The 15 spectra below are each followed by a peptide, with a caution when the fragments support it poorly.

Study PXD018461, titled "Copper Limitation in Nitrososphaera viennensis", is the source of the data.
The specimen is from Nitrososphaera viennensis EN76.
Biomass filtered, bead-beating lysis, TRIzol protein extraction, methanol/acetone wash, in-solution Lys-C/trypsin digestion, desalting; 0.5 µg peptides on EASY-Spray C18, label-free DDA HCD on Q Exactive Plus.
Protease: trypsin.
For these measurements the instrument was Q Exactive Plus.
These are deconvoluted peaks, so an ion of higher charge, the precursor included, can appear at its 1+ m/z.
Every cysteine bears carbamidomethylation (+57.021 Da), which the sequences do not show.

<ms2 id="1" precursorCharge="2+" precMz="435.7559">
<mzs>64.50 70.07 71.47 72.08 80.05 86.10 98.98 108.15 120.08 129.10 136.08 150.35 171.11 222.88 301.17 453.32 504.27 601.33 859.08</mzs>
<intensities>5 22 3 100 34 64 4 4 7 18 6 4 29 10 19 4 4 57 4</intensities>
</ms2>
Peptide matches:
1) IGVPEVTR, 90%
Mods: none
Organism: Nitrososphaera viennensis
Precursor neutral mass: 869.497 Da
Marked peaks: 504.27 y4, 601.33 y5 +P, 301.17 y5++, 171.11 b2 +IG, 70.07 imm(P), 72.08 imm(V), 86.10 imm(L/I)

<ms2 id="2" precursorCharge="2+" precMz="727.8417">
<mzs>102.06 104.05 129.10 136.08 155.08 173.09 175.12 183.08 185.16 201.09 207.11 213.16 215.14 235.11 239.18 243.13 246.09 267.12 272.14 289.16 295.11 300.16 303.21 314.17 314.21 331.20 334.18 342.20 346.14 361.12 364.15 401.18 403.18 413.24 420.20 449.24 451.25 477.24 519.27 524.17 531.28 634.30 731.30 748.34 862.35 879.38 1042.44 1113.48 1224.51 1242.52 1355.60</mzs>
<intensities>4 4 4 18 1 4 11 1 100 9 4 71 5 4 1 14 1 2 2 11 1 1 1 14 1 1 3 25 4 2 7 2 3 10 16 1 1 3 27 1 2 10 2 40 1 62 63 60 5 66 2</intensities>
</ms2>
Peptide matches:
1) VLEAYMNDVMNR, 99%
Mods: none
Organism: Nitrososphaera viennensis
Precursor neutral mass: 1453.669 Da
Marked peaks: 175.12 y1 +R, 289.16 y2 +N, 420.20 y3 +M, 519.27 y4 +V, 634.30 y5 +D, 748.34 y6 +N, 879.38 y7 +M, 1042.44 y8 +Y, 1113.48 y9 +A, 1242.52 y10 +E, 1355.60 y11 +L, 213.16 b2 +VL, 342.20 b3 +E, 413.24 b4 +A, 272.14 y2-NH3, 403.18 y3-NH3, 862.35 y7-NH3, 1224.51 y10-H2O, 185.16 a2, 314.21 a3, 173.09 EA-CO internal, 183.08 EA-H2O internal, 201.09 EA internal, 207.11 AY-CO internal, 215.14 LE-CO internal, 235.11 AY internal, 243.13 LE internal, 246.09 MN internal, 267.12 YM-CO internal, 295.11 YM internal, 314.17 LEA internal, 346.14 EAY-H2O internal, 361.12 MND internal, 364.15 EAY internal, 477.24 LEAY internal, 102.06 imm(E), 104.05 imm(M), 136.08 imm(Y)

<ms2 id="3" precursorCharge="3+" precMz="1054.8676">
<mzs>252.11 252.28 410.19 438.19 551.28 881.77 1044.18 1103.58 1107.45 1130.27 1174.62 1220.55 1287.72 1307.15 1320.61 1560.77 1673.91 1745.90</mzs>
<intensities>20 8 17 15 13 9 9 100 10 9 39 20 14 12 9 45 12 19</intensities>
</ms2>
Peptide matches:
1) GHGWIDYDYLVVALGSELAPEKIEGFAGR, 90%
Mods: none
Organism: Nitrososphaera viennensis
Precursor neutral mass: 3161.581 Da
Marked peaks: 1103.58 y10, 1174.62 y11 +A, 1287.72 y12 +L, 1560.77 y15 +GSE, 1673.91 y16 +L, 252.11 b3 +GHG, 438.19 b4 +W, 551.28 b5 +I, 1107.45 b9, 1220.55 b10 +L, 410.19 a4

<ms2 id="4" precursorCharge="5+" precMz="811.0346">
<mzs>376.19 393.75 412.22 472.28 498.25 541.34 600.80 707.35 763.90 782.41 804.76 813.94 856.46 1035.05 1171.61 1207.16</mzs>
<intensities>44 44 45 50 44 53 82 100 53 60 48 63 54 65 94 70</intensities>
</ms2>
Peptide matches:
1) DLFQETHLSVKDLIAPIFVEEGLKKPQDIGSMPDIK, 60%
2) none of these, 40%
Precursor neutral mass: 4050.137 Da
Marked peaks: 472.28 y4, 600.80 y11++, 813.94 y15++, 804.76 y22+++, 376.19 b3 +DLF, 707.35 b12++, 763.90 b13++ +L

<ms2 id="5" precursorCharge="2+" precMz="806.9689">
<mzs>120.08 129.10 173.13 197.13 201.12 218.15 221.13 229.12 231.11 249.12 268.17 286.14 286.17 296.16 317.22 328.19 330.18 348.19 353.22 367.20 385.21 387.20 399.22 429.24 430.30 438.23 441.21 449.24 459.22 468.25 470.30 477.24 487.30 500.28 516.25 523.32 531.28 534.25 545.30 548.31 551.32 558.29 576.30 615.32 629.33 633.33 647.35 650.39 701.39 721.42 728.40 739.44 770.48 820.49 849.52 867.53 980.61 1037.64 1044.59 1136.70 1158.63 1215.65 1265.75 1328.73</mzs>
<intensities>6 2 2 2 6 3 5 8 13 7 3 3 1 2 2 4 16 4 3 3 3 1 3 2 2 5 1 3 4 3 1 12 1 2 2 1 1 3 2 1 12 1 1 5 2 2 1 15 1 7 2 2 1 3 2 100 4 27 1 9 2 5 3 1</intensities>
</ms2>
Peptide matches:
1) FTVEVGIPPTAALVAK, 99%
Mods: none
Organism: Nitrososphaera viennensis
Precursor neutral mass: 1611.923 Da
Marked peaks: 218.15 y2 +AK, 317.22 y3 +V, 430.30 y4 +L, 770.48 y8, 867.53 y9 +P, 980.61 y10 +I, 1037.64 y11 +G, 1136.70 y12 +V, 1265.75 y13 +E, 249.12 b2 +FT, 348.19 b3 +V, 477.24 b4 +E, 576.30 b5 +V, 633.33 b6 +G, 129.10 y1-H2O, 201.12 y2-NH3, 849.52 y9-H2O, 231.11 b2-H2O, 330.18 b3-H2O, 459.22 b4-H2O, 558.29 b5-H2O, 615.32 b6-H2O, 728.40 b7-H2O, 221.13 a2, 449.24 a4, 548.31 a5, 229.12 VE internal, 268.17 GIP internal, 286.14 EVG internal, 296.16 PPT internal, 328.19 VEV internal, 367.20 PPTA internal, 385.21 VEVG internal, 399.22 EVGI internal, 438.23 PPTAA internal, 551.32 PPTAAL internal, 120.08 imm(F)

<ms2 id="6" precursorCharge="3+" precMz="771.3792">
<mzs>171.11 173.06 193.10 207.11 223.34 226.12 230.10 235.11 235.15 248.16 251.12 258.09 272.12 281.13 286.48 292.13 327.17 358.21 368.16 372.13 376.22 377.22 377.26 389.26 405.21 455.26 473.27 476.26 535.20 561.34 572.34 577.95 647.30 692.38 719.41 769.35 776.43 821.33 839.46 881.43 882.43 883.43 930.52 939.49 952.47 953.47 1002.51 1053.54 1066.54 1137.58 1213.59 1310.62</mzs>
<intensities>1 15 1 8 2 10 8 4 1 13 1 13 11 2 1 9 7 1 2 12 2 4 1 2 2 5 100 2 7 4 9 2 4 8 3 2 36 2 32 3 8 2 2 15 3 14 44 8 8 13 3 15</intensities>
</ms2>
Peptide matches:
1) KLFTAMFYPCNYGFVPQTK, 99%
Mods: only the fixed ones
Organism: Nitrososphaera viennensis
Precursor neutral mass: 2311.116 Da
Marked peaks: 248.16 y2 +TK, 376.22 y3 +Q, 473.27 y4 +P, 572.34 y5 +V, 719.41 y6 +F, 776.43 y7 +G, 939.49 y8 +Y, 1053.54 y9 +N, 1310.62 y11 +PC, 389.26 b3 +KLF, 561.34 b5 +TA, 692.38 b6 +M, 1002.51 b8 +FY, 358.21 y3-H2O, 455.26 y4-H2O, 647.30 y11-NH3++, 226.12 PQ internal, 230.10 PC-CO internal, 258.09 PC internal, 327.17 PQT internal, 368.16 YGF internal, 372.13 PCN internal, 535.20 YPCN internal

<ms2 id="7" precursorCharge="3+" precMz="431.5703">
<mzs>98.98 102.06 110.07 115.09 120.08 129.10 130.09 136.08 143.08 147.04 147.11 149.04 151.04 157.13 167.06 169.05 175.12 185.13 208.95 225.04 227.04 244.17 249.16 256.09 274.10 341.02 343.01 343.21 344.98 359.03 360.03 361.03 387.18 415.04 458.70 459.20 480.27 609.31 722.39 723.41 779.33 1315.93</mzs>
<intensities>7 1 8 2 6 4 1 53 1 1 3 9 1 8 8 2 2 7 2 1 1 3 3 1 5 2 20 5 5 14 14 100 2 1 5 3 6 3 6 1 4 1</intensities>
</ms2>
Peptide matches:
1) IAASDILEHPAR, 90%
Mods: none
Organism: Nitrososphaera viennensis
Precursor neutral mass: 1291.689 Da
Marked peaks: 175.12 y1 +R, 343.21 y3 +PA, 480.27 y4 +H, 609.31 y5 +E, 722.39 y6 +L, 185.13 b2 +IA, 157.13 a2, 102.06 imm(E), 110.07 imm(H)

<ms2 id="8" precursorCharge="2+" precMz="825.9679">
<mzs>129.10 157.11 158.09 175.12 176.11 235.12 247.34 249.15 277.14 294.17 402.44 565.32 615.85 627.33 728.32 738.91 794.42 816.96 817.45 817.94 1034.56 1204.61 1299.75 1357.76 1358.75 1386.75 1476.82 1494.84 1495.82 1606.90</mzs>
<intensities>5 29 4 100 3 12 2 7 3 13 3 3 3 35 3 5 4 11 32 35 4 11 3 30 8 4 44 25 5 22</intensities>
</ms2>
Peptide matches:
1) RHPSAIALSTITLDR, 90%
Mods: none
Organism: Nitrososphaera viennensis
Precursor neutral mass: 1649.921 Da
Marked peaks: 175.12 y1 +R, 1357.76 y13, 1494.84 y14 +H, 294.17 b2 +RH, 1476.82 b14, 738.91 b14++, 157.11 y1-H2O, 158.09 y1-NH3, 277.14 b2-NH3, 565.32 b11-H2O++, 615.85 b12-H2O++, 816.96 precursor-H2O++, 817.45 precursor-NH3++, 235.12 HP internal

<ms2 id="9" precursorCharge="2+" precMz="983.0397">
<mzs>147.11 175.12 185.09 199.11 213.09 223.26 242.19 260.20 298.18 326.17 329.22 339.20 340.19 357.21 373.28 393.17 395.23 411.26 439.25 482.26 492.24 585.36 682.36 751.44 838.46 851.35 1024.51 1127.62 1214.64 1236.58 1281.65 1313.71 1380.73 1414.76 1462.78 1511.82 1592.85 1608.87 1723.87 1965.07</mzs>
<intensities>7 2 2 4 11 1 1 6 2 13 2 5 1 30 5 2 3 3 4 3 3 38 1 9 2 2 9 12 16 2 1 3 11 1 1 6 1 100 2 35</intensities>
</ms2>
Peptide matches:
1) KIDPPTVSPNMTVPDLIK, 99%
Mods: none
Organism: Nitrososphaera viennensis
Precursor neutral mass: 1964.065 Da
Marked peaks: 147.11 y1 +K, 260.20 y2 +I, 373.28 y3 +L, 585.36 y5 +PD, 1127.62 y10, 1214.64 y11 +S, 1313.71 y12 +V, 1414.76 y13 +T, 1511.82 y14 +P, 1608.87 y15 +P, 1723.87 y16 +D, 242.19 b2 +KI, 357.21 b3 +D, 751.44 b7, 838.46 b8 +S, 1281.65 b12, 1380.73 b13 +V, 339.20 b3-H2O, 340.19 b3-NH3, 682.36 b13-NH3++, 329.22 a3, 1965.07 precursor, 185.09 SP internal, 199.11 PT internal, 213.09 DP internal, 298.18 PTV internal, 326.17 IDP internal, 395.23 PPTV internal, 439.25 PDLI internal, 482.26 PPTVS internal

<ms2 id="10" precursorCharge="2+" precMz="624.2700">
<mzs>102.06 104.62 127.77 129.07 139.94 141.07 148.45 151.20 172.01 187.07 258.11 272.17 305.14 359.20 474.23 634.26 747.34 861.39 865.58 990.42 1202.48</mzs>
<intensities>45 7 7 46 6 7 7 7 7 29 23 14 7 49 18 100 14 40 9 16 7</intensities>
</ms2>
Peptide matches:
1) AGEENLCDSPR, 99%
Mods: only the fixed ones
Organism: Nitrososphaera viennensis
Precursor neutral mass: 1246.525 Da
Marked peaks: 272.17 y2 +PR, 359.20 y3 +S, 474.23 y4 +D, 634.26 y5 +C, 747.34 y6 +L, 861.39 y7 +N, 990.42 y8 +E, 129.07 b2 +AG, 258.11 b3 +E, 187.07 GE internal, 102.06 imm(E)

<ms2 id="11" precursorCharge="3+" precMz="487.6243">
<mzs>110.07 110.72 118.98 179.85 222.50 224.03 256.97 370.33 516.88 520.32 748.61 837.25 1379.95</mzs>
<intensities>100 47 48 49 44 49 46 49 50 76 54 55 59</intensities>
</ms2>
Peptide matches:
1) HLGLVPAQELQKK, 60%
2) none of these, 40%
Precursor neutral mass: 1459.851 Da
Marked peaks: 520.32 b5, 110.07 imm(H)

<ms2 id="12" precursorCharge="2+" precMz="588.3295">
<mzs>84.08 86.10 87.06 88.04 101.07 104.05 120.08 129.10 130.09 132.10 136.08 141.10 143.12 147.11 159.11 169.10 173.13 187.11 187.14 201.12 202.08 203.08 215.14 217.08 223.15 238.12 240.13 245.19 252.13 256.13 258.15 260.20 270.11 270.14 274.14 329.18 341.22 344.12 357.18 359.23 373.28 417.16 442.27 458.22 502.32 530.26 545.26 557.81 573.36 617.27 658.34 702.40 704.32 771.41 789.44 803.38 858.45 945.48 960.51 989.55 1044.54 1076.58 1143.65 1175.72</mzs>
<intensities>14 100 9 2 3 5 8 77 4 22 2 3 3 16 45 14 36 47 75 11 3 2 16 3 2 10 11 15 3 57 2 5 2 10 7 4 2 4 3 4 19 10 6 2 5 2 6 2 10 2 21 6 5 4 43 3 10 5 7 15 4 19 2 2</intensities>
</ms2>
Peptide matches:
1) VSSLSEAEKLL, 99%
Mods: none
Organism: Nitrososphaera viennensis
Precursor neutral mass: 1174.644 Da
Marked peaks: 132.10 y1 +L, 245.19 y2 +L, 373.28 y3 +K, 502.32 y4 +E, 573.36 y5 +A, 702.40 y6 +E, 789.44 y7 +S, 989.55 y9 +SL, 1076.58 y10 +S, 187.11 b2 +VS, 274.14 b3 +S, 803.38 b8, 1044.54 b10 +KL, 771.41 y7-H2O, 169.10 b2-H2O, 256.13 b3-H2O, 159.11 a2, 173.13 SL-CO internal, 201.12 SL internal, 217.08 SE internal, 240.13 EK-H2O internal, 258.15 EK internal, 329.18 AEK internal, 417.16 SEAE internal, 442.27 AEKL internal, 458.22 EAEK internal, 84.08 imm(K-NH3), 86.10 imm(L/I)

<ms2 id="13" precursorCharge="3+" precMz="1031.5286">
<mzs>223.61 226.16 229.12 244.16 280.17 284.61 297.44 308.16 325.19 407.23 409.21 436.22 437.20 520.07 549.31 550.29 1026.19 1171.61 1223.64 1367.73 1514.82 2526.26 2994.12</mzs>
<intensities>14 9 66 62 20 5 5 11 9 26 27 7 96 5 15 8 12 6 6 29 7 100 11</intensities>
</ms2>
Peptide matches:
1) QPVELPDGSQANVKDFPVNHSEAIIYPK, 90%
Mods: none
Organism: Nitrososphaera viennensis
Precursor neutral mass: 3091.564 Da
Marked peaks: 244.16 y2 +PK, 407.23 y3 +Y, 1171.61 y10, 1367.73 y12 +PV, 1514.82 y13 +F, 2526.26 y23, 325.19 b3 +QPV, 226.16 y2-H2O, 308.16 b3-NH3, 436.22 b4-H2O, 437.20 b4-NH3, 549.31 b5-H2O, 550.29 b5-NH3, 229.12 VE internal

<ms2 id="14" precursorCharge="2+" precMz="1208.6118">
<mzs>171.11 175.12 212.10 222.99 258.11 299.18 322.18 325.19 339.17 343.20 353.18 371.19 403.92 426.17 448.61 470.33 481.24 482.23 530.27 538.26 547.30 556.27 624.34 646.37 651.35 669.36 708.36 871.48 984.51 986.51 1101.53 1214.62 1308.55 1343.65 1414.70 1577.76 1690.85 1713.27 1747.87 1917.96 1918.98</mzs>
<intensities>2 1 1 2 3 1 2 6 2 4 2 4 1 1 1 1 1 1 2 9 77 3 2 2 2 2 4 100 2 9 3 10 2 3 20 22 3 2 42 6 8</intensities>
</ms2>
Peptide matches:
1) EAGLQGIGLYAEIDDPQVPQFR, 99%
Mods: none
Organism: Nitrososphaera viennensis
Precursor neutral mass: 2415.209 Da
Marked peaks: 175.12 y1 +R, 322.18 y2 +F, 547.30 y4 +PQ, 646.37 y5 +V, 871.48 y7 +PQ, 986.51 y8 +D, 1101.53 y9 +D, 1214.62 y10 +I, 1343.65 y11 +E, 1414.70 y12 +A, 1577.76 y13 +Y, 1690.85 y14 +L, 1747.87 y15 +G, 1917.96 y17 +GI, 258.11 b3 +EAG, 371.19 b4 +L, 556.27 b6 +QG, 669.36 b7 +I, 530.27 y4-NH3, 353.18 b4-H2O, 481.24 b5-H2O, 482.23 b5-NH3, 538.26 b6-H2O, 651.35 b7-H2O, 708.36 b8-H2O, 984.51 b10-H2O, 343.20 a4, 171.11 GL internal, 325.19 PQV internal

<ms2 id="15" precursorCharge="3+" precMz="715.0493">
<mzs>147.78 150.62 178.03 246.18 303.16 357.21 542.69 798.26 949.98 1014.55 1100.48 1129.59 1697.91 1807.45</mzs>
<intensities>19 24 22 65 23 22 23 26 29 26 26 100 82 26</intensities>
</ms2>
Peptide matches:
1) GPYKGGIRYHPQVTVDEVK, 60%
2) none of these, 40%
Precursor neutral mass: 2142.126 Da
Marked peaks: 246.18 y2 +VK, 1014.55 y9, 1697.91 y15, 1129.59 b10, 357.21 y3-H2O